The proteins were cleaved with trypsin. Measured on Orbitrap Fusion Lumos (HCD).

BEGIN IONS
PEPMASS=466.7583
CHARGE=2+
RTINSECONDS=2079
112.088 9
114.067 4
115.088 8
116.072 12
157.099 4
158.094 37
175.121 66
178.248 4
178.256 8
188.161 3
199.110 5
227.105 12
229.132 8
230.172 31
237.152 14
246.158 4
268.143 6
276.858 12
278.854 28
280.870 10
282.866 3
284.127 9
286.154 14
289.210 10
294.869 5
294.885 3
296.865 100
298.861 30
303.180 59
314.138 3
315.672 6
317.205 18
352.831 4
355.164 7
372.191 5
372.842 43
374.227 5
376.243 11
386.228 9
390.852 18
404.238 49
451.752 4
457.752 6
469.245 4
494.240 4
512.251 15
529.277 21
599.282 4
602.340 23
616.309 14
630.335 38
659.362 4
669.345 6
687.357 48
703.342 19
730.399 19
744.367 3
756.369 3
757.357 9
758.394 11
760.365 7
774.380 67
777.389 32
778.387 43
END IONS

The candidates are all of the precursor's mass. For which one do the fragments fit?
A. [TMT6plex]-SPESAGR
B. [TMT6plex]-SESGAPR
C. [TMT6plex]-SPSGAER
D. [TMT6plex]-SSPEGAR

Choice D, [TMT6plex]-SSPEGAR.

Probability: 95%
Labelled peaks: y1 = 175.121, y3 = 303.180, b2 = 404.238, b5 = 687.357, b4 = 630.335, y1-17 = 158.094, whole tag = 230.172, a4 = 602.340, y5 = 529.277, a6 = 730.399, b1 = 317.205, y5-17 = 512.251, y6 = 616.309, y3-17 = 286.154, int(PE) = 227.105, a2 = 376.243, b6 = 758.394, a1 = 289.210, R-17 immonium = 112.088, b2-18 = 386.228, int(PEG) = 284.127, y2-17 = 229.132, int(PEGA) = 355.164, prec-18^2+ = 457.752, b5-18 = 669.345, int(PE-28) = 199.110, a5 = 659.362, y2 = 246.158, y6-17 = 599.282, int(SPE) = 314.138